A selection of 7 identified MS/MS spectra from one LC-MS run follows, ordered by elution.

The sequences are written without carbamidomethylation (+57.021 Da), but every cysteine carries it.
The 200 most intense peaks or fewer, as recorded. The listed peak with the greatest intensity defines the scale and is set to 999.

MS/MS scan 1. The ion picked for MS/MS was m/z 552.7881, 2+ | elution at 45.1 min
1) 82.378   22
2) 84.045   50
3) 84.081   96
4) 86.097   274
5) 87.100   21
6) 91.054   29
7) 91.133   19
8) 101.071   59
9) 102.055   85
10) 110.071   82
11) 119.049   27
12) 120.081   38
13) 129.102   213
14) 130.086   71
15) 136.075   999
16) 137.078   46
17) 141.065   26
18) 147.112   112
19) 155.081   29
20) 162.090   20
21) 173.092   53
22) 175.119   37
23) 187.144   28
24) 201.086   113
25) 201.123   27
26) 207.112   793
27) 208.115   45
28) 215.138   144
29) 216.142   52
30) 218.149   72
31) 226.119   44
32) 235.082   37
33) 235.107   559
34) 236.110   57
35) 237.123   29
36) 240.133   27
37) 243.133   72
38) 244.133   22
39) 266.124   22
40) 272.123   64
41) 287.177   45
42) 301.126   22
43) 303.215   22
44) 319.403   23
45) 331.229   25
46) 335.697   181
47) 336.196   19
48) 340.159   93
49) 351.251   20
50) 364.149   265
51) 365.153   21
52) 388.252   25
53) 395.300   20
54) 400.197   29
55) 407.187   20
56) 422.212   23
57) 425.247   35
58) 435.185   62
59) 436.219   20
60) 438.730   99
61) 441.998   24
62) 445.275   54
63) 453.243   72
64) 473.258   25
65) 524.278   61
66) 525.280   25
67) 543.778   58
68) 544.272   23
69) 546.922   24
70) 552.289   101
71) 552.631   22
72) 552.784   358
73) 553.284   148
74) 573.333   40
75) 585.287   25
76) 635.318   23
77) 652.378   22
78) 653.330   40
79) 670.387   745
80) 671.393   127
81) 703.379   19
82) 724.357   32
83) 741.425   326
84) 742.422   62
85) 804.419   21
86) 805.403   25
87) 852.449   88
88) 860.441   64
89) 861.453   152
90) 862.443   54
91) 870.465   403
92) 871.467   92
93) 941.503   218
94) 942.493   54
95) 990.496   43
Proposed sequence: YAEAPQNIAK
ID confidence: 0.99
Other candidates: nothing close
Error: +0.5 ppm
Explained intensity: 79%
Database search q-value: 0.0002
Ions assigned: 84.045 -> imm(E-H2O) | 84.081 -> imm(K-NH3) | 86.097 -> imm(L/I) | 87.100 -> imm(L/I) isotope | 101.071 -> imm(Q) | 102.055 -> imm(E) | 129.102 -> y(1)-H2O | 130.086 -> y(1)-NH3 | 136.075 -> imm(Y) | 137.078 -> imm(Y) isotope | 147.112 -> y(1) | 173.092 -> int(AE-CO) | 201.086 -> int(AE) | 201.123 -> y(2)-NH3 | 207.112 -> a(2) | 208.115 -> a(2) isotope | 218.149 -> y(2) | 226.119 -> int(PQ) | 235.107 -> b(2) | 236.110 -> b(2) isotope | 272.123 -> int(AEA) | 331.229 -> y(3) | 335.697 -> y(6)++ | 336.196 -> y(6)++ isotope | 340.159 -> int(PQN) | 364.149 -> b(3) | 365.153 -> b(3) isotope | 435.185 -> b(4) | 445.275 -> y(4) | 453.243 -> int(PQNI) | 524.278 -> int(PQNIA) | 525.280 -> int(PQNIA) isotope | 543.778 -> parent-H2O++ | 544.272 -> parent-NH3++ | 552.784 -> parent++ | 553.284 -> parent++ isotope | 573.333 -> y(5) | 670.387 -> y(6) | 671.393 -> y(6) isotope | 741.425 -> y(7) | 852.449 -> y(8)-H2O | 870.465 -> y(8) | 871.467 -> y(8) isotope | 941.503 -> y(9)

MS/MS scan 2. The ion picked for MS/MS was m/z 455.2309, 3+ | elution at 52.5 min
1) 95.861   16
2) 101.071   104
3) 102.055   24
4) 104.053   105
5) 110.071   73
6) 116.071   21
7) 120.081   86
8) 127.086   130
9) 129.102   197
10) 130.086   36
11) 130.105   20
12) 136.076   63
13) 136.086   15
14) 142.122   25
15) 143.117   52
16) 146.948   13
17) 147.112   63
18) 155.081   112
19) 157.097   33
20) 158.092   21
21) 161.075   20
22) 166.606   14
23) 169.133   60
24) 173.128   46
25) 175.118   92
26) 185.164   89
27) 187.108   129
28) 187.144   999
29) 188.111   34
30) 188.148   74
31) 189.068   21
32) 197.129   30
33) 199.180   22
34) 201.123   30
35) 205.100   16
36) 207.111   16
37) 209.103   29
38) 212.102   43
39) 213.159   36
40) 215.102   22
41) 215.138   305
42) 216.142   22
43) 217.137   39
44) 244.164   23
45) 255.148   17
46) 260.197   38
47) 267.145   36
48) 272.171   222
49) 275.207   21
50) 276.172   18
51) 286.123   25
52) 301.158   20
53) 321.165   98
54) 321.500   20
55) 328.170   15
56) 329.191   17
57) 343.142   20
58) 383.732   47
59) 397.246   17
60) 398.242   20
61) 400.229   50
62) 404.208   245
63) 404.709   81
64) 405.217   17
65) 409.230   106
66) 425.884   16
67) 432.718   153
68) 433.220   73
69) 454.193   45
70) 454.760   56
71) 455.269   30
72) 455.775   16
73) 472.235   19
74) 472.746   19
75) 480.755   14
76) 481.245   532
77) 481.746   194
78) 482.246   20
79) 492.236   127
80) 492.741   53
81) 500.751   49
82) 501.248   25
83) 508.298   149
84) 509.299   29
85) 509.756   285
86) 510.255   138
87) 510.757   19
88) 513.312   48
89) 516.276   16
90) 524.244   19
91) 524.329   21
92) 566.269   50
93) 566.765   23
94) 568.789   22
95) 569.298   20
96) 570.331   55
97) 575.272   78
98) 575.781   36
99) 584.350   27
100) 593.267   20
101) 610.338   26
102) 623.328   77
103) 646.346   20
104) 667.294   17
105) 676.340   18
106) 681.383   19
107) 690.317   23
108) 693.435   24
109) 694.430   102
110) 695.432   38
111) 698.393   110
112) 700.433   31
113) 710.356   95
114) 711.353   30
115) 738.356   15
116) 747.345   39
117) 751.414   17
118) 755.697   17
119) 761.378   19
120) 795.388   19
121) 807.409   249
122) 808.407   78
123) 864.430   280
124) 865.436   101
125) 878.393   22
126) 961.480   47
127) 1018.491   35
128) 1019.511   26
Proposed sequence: TLMGPGPSDVHPR
ID confidence: 0.99
Other candidates: nothing close
Error: -0.4 ppm
Explained intensity: 67%
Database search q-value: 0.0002
Ions assigned: 104.053 -> imm(M) | 110.071 -> imm(H) | 127.086 -> int(GP-CO) | 155.081 -> int(GP) | 158.092 -> y(1)-NH3 | 161.075 -> int(MG-CO) | 175.118 -> y(1) | 187.108 -> int(DV-CO) | 187.144 -> a(2) | 188.111 -> int(DV-CO) isotope | 188.148 -> a(2) isotope | 189.068 -> int(MG) | 197.129 -> b(2)-H2O | 212.102 -> int(GPG) | 215.102 -> int(DV) | 215.138 -> b(2) | 216.142 -> b(2) isotope | 255.148 -> y(2)-NH3 | 272.171 -> y(2) | 286.123 -> int(MGP) | 328.170 -> b(3)-H2O | 343.142 -> int(MGPG) | 404.208 -> y(7)++ | 404.709 -> y(7)++ isotope | 409.230 -> y(3) | 432.718 -> y(8)++ | 433.220 -> y(8)++ isotope | 454.193 -> int(PGPSD) | 472.235 -> y(9)-H2O++ | 481.245 -> y(9)++ | 481.746 -> y(9)++ isotope | 482.246 -> y(9)++ 2nd isotope | 500.751 -> y(10)-H2O++ | 501.248 -> y(10)-H2O++ isotope | 508.298 -> y(4) | 509.299 -> y(4) isotope | 509.756 -> y(10)++ | 510.255 -> y(10)++ isotope | 510.757 -> y(10)++ 2nd isotope | 566.269 -> y(11)-H2O++ | 566.765 -> y(11)-H2O++ isotope | 575.272 -> y(11)++ | 623.328 -> y(5) | 710.356 -> y(6) | 711.353 -> y(6) isotope | 807.409 -> y(7) | 808.407 -> y(7) isotope | 864.430 -> y(8) | 865.436 -> y(8) isotope | 961.480 -> y(9)

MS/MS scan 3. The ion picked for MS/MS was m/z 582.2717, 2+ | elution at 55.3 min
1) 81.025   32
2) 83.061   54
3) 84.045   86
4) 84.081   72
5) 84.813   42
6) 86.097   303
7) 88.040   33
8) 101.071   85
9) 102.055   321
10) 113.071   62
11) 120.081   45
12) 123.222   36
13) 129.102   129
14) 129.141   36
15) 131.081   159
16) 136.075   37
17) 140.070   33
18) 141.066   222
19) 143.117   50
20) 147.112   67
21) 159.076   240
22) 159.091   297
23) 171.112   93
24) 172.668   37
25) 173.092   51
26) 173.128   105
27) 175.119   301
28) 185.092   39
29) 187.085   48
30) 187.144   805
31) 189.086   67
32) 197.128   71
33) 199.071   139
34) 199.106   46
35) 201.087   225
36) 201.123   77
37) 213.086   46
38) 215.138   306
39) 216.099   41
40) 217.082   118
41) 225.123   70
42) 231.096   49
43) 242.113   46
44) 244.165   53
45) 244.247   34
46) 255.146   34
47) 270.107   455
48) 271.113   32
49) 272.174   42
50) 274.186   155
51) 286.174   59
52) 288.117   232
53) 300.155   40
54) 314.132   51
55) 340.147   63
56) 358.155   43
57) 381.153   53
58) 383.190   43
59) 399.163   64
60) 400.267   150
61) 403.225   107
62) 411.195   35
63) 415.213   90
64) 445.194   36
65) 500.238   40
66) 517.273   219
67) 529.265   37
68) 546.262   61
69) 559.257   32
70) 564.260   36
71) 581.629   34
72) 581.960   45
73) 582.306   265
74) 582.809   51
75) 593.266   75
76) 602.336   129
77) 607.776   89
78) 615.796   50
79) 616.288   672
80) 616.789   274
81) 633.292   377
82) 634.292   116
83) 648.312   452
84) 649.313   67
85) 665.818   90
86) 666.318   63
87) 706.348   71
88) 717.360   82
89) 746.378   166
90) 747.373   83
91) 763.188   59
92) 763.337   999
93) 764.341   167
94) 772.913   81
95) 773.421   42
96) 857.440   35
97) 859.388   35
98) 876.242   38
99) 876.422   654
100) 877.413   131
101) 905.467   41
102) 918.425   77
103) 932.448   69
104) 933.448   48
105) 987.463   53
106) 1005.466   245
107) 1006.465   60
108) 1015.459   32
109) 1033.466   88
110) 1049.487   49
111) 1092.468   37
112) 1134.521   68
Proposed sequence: ASELDMNEVR
ID confidence: 0.99
Other candidates: nothing close
Error: +0.0 ppm
Explained intensity: 41%
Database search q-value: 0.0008
Ions assigned: 84.045 -> imm(E-H2O) | 86.097 -> imm(L/I) | 88.040 -> imm(D) | 102.055 -> imm(E) | 131.081 -> a(2) | 141.066 -> b(2)-H2O | 159.076 -> b(2) | 175.119 -> y(1) | 270.107 -> b(3)-H2O | 271.113 -> b(3)-H2O isotope | 274.186 -> y(2) | 288.117 -> b(3) | 383.190 -> b(4)-H2O | 403.225 -> y(3) | 445.194 -> int(SELD) | 500.238 -> y(4)-NH3 | 517.273 -> y(4) | 648.312 -> y(5) | 649.313 -> y(5) isotope | 763.337 -> y(6) | 764.341 -> y(6) isotope | 859.388 -> y(7)-NH3 | 876.422 -> y(7) | 987.463 -> y(8)-H2O | 1005.466 -> y(8) | 1006.465 -> y(8) isotope

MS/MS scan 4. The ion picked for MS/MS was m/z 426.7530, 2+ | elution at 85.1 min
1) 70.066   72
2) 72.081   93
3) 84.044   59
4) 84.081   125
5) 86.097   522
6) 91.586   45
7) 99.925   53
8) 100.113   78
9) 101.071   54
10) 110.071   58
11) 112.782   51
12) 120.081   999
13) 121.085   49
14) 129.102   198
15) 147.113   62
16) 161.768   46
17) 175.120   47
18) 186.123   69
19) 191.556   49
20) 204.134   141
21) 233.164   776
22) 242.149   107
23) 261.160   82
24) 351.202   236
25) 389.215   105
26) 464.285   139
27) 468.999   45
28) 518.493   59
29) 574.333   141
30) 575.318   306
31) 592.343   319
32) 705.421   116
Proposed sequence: FIQLFGK
ID confidence: 0.99
Other candidates: nothing close
Error: +1.1 ppm
Explained intensity: 84%
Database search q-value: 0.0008
Ions assigned: 84.044 -> imm(Q-NH3) | 84.081 -> imm(K-NH3) | 86.097 -> imm(L/I) | 101.071 -> imm(Q) | 120.081 -> imm(F) | 121.085 -> imm(F) isotope | 129.102 -> y(1)-H2O | 147.113 -> y(1) | 186.123 -> y(2)-H2O | 204.134 -> y(2) | 233.164 -> a(2) | 242.149 -> int(IQ) | 261.160 -> b(2) | 351.202 -> y(3) | 389.215 -> b(3) | 464.285 -> y(4) | 575.318 -> y(5)-NH3 | 592.343 -> y(5) | 705.421 -> y(6)

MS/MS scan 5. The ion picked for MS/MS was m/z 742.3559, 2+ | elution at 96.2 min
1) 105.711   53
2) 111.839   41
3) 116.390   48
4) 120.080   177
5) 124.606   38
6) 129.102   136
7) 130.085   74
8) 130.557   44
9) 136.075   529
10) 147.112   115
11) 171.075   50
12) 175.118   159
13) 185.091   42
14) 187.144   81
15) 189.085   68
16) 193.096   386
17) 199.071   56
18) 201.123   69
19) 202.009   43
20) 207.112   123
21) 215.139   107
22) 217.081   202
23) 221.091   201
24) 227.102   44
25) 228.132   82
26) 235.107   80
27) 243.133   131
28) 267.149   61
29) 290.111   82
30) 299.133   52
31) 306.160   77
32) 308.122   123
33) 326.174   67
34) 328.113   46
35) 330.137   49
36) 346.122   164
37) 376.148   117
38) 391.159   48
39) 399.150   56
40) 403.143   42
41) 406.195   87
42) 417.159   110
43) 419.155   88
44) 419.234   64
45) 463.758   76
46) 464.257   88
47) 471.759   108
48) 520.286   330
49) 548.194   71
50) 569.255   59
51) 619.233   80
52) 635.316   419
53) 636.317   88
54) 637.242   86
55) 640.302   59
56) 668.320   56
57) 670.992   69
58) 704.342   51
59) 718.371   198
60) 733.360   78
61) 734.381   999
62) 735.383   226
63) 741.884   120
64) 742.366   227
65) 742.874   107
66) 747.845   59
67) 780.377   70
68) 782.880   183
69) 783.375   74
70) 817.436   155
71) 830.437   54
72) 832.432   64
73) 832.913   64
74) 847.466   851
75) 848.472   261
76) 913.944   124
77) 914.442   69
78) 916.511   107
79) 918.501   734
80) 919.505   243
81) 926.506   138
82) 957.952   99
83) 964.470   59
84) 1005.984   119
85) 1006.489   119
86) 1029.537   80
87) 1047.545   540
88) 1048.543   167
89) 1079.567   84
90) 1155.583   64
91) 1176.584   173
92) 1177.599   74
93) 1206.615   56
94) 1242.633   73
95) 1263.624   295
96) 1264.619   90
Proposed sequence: GYSEEAIVDTIMR
ID confidence: 0.99
Other candidates: nothing close
Error: -3.5 ppm
Explained intensity: 61%
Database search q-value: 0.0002
Ions assigned: 136.075 -> imm(Y) | 175.118 -> y(1) | 187.144 -> int(TI-CO) | 189.085 -> int(SE-CO) | 193.096 -> a(2) | 199.071 -> int(SE-H2O) | 215.139 -> int(TI) | 217.081 -> int(SE) | 221.091 -> b(2) | 290.111 -> b(3)-H2O | 306.160 -> y(2) | 308.122 -> b(3) | 328.113 -> int(SEE-H2O) | 346.122 -> int(SEE) | 417.159 -> int(SEEA) | 419.155 -> b(4)-H2O | 520.286 -> y(4) | 548.194 -> b(5)-H2O | 619.233 -> b(6)-H2O | 635.316 -> y(5) | 636.317 -> y(5) isotope | 637.242 -> b(6) | 734.381 -> y(6) | 735.383 -> y(6) isotope | 830.437 -> y(7)-NH3 | 847.466 -> y(7) | 848.472 -> y(7) isotope | 918.501 -> y(8) | 919.505 -> y(8) isotope | 1029.537 -> y(9)-H2O | 1047.545 -> y(9) | 1048.543 -> y(9) isotope | 1176.584 -> y(10) | 1263.624 -> y(11) | 1264.619 -> y(11) isotope

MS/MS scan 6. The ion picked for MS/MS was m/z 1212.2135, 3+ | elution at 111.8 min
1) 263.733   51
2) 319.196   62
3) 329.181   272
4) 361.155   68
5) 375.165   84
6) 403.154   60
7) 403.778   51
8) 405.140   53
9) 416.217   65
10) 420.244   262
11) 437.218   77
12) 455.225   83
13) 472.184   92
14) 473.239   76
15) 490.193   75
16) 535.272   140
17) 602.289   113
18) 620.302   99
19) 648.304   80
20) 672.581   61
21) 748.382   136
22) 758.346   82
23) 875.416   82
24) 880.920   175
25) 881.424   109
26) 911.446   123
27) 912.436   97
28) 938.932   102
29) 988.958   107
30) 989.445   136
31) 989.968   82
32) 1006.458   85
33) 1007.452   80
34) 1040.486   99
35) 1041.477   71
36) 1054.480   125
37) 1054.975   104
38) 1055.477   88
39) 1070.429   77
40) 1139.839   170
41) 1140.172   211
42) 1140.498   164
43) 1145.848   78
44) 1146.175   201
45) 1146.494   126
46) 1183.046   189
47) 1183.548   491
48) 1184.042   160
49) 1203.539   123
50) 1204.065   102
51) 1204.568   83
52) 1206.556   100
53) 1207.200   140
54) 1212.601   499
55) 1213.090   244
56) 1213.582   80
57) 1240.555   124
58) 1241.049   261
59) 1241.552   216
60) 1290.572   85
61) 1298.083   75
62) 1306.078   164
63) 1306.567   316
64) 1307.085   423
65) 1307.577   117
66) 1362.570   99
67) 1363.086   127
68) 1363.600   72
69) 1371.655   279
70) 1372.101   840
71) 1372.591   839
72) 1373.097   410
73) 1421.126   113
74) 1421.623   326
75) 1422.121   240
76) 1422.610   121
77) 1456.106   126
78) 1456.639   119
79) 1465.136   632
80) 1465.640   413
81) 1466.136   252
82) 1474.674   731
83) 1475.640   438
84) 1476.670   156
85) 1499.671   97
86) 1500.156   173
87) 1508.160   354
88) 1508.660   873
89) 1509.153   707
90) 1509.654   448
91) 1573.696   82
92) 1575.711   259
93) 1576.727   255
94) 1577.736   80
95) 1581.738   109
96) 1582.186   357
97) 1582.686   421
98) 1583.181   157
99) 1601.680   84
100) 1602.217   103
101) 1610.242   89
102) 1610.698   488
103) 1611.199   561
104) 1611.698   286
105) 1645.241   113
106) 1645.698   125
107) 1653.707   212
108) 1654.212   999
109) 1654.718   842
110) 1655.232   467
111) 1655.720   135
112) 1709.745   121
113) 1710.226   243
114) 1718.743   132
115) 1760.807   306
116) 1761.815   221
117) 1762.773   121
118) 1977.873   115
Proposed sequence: SIQSGFSSVMMDGSLMTDGKTPSSYEYNVDTTAK
ID confidence: 0.99
Other candidates: nothing close
Error: +0.7 ppm
Explained intensity: 40%
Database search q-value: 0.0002
Ions assigned: 319.196 -> y(3) | 329.181 -> b(3) | 405.140 -> int(MTDG) | 416.217 -> b(4) | 420.244 -> y(4) | 455.225 -> b(5)-H2O | 473.239 -> b(5) | 535.272 -> y(5) | 602.289 -> y(10)++ | 620.302 -> b(6) | 748.382 -> y(7) | 875.416 -> b(9)-H2O | 880.920 -> y(16)++ | 881.424 -> y(16)++ isotope | 911.446 -> y(8) | 988.958 -> y(18)++ | 1006.458 -> b(10)-H2O | 1040.486 -> y(9) | 1054.480 -> y(19)++ | 1054.975 -> y(19)++ isotope | 1055.477 -> y(19)++ 2nd isotope | 1183.046 -> y(22)++ | 1183.548 -> y(22)++ isotope | 1184.042 -> y(22)++ 2nd isotope | 1203.539 -> y(10) | 1206.556 -> parent-NH3+++ | 1240.555 -> y(23)++ | 1241.049 -> y(23)++ isotope | 1241.552 -> y(23)++ 2nd isotope | 1290.572 -> y(11) | 1298.083 -> b(25)++ | 1306.078 -> y(24)++ | 1362.570 -> b(26)++ | 1421.126 -> y(26)++ | 1421.623 -> y(26)++ isotope | 1422.121 -> y(26)++ 2nd isotope | 1422.610 -> y(26)++ 3rd isotope | 1456.639 -> y(13)-H2O | 1474.674 -> y(13) | 1499.671 -> y(28)-NH3++ | 1508.160 -> y(28)++ | 1508.660 -> y(28)++ isotope | 1509.153 -> y(28)++ 2nd isotope | 1509.654 -> y(28)++ 3rd isotope | 1575.711 -> y(14) | 1576.727 -> y(14) isotope | 1577.736 -> y(14) 2nd isotope | 1601.680 -> y(30)-NH3++ | 1653.707 -> y(31)++ | 1760.807 -> y(16) | 1761.815 -> y(16) isotope

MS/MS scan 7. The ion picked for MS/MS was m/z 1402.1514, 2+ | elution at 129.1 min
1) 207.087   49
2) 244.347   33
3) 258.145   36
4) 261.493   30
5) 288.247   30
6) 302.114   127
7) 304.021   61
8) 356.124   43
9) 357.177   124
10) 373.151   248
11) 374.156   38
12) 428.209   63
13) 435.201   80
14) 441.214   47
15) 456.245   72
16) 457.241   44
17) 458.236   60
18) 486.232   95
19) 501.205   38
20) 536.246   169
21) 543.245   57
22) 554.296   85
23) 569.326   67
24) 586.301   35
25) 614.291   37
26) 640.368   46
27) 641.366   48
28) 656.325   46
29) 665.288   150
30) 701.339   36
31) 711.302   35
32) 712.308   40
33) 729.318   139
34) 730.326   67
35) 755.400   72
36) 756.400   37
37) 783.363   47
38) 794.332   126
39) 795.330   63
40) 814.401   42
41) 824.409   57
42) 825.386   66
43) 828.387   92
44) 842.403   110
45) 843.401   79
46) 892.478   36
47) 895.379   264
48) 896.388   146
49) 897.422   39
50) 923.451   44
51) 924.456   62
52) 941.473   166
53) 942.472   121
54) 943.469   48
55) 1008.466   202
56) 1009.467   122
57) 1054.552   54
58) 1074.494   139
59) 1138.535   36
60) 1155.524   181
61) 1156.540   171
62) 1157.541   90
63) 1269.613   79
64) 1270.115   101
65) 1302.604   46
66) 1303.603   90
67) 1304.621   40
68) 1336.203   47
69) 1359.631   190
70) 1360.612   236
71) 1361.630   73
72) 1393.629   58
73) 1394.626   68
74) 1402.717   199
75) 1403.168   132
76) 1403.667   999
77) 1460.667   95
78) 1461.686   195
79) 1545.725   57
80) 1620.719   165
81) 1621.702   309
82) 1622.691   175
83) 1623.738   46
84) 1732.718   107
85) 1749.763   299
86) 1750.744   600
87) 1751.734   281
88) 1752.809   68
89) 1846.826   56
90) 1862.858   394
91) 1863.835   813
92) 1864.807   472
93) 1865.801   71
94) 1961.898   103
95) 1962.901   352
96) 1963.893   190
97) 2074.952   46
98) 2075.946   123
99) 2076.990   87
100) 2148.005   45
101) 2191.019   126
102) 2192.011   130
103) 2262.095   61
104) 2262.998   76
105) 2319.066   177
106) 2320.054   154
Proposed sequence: WDAIGADLVIECTGFFLTEETCQK
ID confidence: 0.99
Other candidates: nothing close
Error: +0.1 ppm
Explained intensity: 35%
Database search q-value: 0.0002
Ions assigned: 258.145 -> y(2)-NH3 | 302.114 -> b(2) | 357.177 -> int(DAIG) | 373.151 -> b(3) | 374.156 -> b(3) isotope | 435.201 -> y(3) | 458.236 -> a(4) | 486.232 -> b(4) | 536.246 -> y(4) | 543.245 -> b(5) | 586.301 -> a(6) | 614.291 -> b(6) | 665.288 -> y(5) | 711.302 -> b(7)-H2O | 729.318 -> b(7) | 730.326 -> b(7) isotope | 794.332 -> y(6) | 795.330 -> y(6) isotope | 842.403 -> b(8) | 843.401 -> b(8) isotope | 895.379 -> y(7) | 896.388 -> y(7) isotope | 923.451 -> b(9)-H2O | 941.473 -> b(9) | 942.472 -> b(9) isotope | 943.469 -> b(9) 2nd isotope | 1008.466 -> y(8) | 1009.467 -> y(8) isotope | 1054.552 -> b(10) | 1155.524 -> y(9) | 1302.604 -> y(10) | 1359.631 -> y(11) | 1393.629 -> parent-NH3++ | 1460.667 -> y(12) | 1620.719 -> y(13) | 1732.718 -> y(14)-NH3 | 1749.763 -> y(14) | 1862.858 -> y(15) | 1961.898 -> y(16) | 2074.952 -> y(17)

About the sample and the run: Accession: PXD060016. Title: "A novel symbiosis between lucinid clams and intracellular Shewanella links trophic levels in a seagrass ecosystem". Gill proteins extracted in SDT buffer and digested with trypsin by FASP; 800 ng of peptides separated on a 75 cm C18 column with a 140 min gradient; Q Exactive HF data-dependent top-15 HCD acquisition. The sample: organism: Loripes orbiculatus with symbionts (Candidatus Thiodiazotropha taylori, Shewanella sp.); material: gill tissue; setting: intertidal seagrass sediment. Proteins were digested with trypsin. Setup: Q Exactive HF, HCD.